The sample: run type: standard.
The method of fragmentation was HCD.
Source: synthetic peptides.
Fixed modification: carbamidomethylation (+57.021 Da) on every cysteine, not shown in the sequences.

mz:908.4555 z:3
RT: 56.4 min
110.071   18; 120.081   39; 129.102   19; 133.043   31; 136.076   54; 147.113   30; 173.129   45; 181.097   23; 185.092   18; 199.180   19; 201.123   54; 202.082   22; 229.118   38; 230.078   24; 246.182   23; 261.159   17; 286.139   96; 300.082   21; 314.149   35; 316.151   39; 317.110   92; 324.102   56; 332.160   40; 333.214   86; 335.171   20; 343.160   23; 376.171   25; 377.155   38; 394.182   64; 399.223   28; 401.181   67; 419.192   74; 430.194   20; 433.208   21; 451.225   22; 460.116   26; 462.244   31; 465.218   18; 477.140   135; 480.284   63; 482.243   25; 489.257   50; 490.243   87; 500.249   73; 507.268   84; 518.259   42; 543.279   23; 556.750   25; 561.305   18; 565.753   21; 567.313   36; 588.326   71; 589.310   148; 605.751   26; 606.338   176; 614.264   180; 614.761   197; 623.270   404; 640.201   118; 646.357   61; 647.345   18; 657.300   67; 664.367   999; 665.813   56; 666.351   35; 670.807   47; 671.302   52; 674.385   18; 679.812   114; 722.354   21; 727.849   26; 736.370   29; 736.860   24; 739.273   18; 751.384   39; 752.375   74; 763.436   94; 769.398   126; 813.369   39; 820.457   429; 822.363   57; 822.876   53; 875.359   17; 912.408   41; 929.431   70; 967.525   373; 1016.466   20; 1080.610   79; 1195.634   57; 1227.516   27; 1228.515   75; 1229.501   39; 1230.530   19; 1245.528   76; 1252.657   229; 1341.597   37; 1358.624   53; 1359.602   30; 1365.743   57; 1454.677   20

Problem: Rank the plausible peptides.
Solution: QQHIVYCSNDLLGDLFGVPSFSVK
How sure: 99%

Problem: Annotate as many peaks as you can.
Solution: {"664.367": "y6", "820.457": "y8", "623.270": "b10^2+", "967.525": "y9", "1252.657": "y12", "614.761": "b10-NH3^2+", "614.264": "b10-H2O^2+", "606.338": "b5", "589.310": "b5-NH3", "477.140": "int CSND", "769.398": "b6", "679.812": "b11^2+", "286.139": "int LGD", "763.436": "y7", "317.110": "int SND", "490.243": "b4-NH3", "333.214": "y3", "507.268": "b4", "1080.610": "y10", "1245.528": "b10", "1228.515": "b10-NH3", "752.375": "b6-NH3", "419.192": "int PSFS", "588.326": "b5-H2O", "929.431": "b7", "394.182": "b3", "480.284": "y4", "646.357": "y6-H2O", "1365.743": "y13", "1195.634": "y11", "324.102": "int YC", "136.076": "imm(Y)", "201.123": "int DL-CO", "1358.624": "b11", "671.302": "b11-NH3^2+", "489.257": "b4-H2O", "670.807": "b11-H2O^2+", "518.259": "int PSFSV", "912.408": "b7-NH3", "332.160": "int PSF", "813.369": "b14-H2O^2+", "120.081": "imm(F)", "751.384": "b6-H2O", "229.118": "int DL", "377.155": "b3-NH3", "1341.597": "b11-NH3", "567.313": "y5", "314.149": "int PSF-H2O", "133.043": "imm(C(cam))", "147.113": "y1", "399.223": "int DLLG", "1227.516": "b10-H2O", "556.750": "b9-H2O^2+", "376.171": "b3-H2O", "230.078": "int ND", "246.182": "y2", "343.160": "int NDL", "202.082": "int SN", "433.208": "int GDLF", "565.753": "b9^2+", "1454.677": "b12-NH3", "1016.466": "b8", "430.194": "int SNDL", "129.102": "y1-H2O", "110.071": "imm(H)", "465.218": "b7^2+", "647.345": "y6-NH3", "185.092": "int PS", "261.159": "int LF"}

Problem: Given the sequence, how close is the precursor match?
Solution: With a calculated m/z of 908.4548, the error comes to +0.8 ppm.

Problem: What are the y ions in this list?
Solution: y1, y2, y3, y4, y5, y6, y7, y8, y9, y10, y11, y12 and y13.